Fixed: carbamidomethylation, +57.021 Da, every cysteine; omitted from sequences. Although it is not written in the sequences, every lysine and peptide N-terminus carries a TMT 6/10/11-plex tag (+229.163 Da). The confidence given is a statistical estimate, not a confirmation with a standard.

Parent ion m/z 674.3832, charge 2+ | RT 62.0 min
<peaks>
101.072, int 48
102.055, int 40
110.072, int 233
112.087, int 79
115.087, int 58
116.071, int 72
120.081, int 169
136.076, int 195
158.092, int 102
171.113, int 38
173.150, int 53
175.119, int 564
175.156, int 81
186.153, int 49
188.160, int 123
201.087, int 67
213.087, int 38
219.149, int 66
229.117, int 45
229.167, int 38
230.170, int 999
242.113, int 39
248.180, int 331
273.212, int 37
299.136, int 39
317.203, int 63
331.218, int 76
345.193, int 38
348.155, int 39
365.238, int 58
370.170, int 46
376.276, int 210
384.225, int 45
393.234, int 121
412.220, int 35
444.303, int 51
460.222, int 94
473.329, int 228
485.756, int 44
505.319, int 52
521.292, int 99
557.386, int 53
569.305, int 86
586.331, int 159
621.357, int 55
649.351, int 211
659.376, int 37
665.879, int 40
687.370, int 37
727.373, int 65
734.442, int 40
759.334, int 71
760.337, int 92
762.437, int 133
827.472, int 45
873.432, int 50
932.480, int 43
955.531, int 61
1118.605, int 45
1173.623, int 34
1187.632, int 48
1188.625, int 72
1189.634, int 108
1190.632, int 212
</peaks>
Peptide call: YQQIPGSGLR (confidence 99%)
Modified residues: only the fixed ones
Chemical formula: C57[13C]4H99N16[15N]O17
Calculated mass: 1346.7509 Da
Share of listed intensity explained: 47%
Cleavages seen: 5 of 9
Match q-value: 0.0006
Precursor neutral mass: 1346.752 Da
Termini: one end was not made by the enzyme
Order taken from the database: P5-L9
Labelled peaks: 101.07 = immonium Q, 112.09 = immonium R-NH3, 136.08 = immonium Y, 158.09 = y1-NH3, 175.12 = y1, 230.17 = cleaved tag, 242.11 = int. PGS, 299.14 = int. PGSG, 365.24 = a1, 393.23 = b1, 412.22 = int. PGSGL, 521.29 = b2, 569.31 = y6-NH3, 586.33 = y6, 621.36 = a3, 649.35 = b3, 734.44 = a4, 762.44 = b4, 827.47 = y8, 955.53 = y9

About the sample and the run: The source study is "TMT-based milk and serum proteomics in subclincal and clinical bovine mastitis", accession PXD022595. organism=Bos taurus. The sample was digested using trypsin. The instrument in this experiment was Q Exactive.